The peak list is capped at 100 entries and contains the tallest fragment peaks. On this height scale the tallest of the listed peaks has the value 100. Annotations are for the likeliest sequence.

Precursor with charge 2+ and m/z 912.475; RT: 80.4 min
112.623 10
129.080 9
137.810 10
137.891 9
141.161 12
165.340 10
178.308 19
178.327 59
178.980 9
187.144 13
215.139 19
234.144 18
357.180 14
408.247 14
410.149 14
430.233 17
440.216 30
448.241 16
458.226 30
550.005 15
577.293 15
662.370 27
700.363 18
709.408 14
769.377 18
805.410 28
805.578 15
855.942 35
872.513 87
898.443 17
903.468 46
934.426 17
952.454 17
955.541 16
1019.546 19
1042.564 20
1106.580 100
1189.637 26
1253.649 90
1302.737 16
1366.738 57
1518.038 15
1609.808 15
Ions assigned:
m/z 1106.580: y10
m/z 1253.649: y11
m/z 872.513: y8
m/z 1366.738: y12
m/z 903.468: prec-18^2
m/z 855.942: y16^2
m/z 458.226: b5
m/z 440.216: b5-18
m/z 805.410: b8
m/z 662.370: y6
m/z 1019.546: y9
m/z 215.139: b2
m/z 234.144: y2
m/z 700.363: b7-18
m/z 934.426: b9-18
m/z 952.454: b9
m/z 430.233: y4-18
m/z 1302.737: y12-64
m/z 448.241: y4
m/z 1609.808: y15
m/z 357.180: internal DGAL
m/z 187.144: a2
Candidate sequences: {"LTDGALFSM(+15.99)PITLDVSK": "99%"}
Modifications: oxidation on M9
Calculated mass: 1822.9387 Da
Matched intensity: 68%
Backbone bonds with an ion: 10 of 16
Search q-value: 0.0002
Protein match: Sulfate adenylyltransferase (MET3, A0A061AY81)
Taxon: Rhodotorula toruloides
Measured neutral mass: 1822.935 Da
Order not fixed by the main ion series: D3-A5, P10-I11, T12-L13, D14-V15, S16-K17

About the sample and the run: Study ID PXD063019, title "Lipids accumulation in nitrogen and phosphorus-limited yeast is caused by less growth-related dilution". The study covers Yarrowia lipolytica and Rhodotorula toruloides. The sample: strain: IFO0880; material: cells; method: label-free data-dependent acquisition, Orbitrap Fusion Lumos. For digestion, trypsin was used. Tandem mass spectra were obtained by HCD.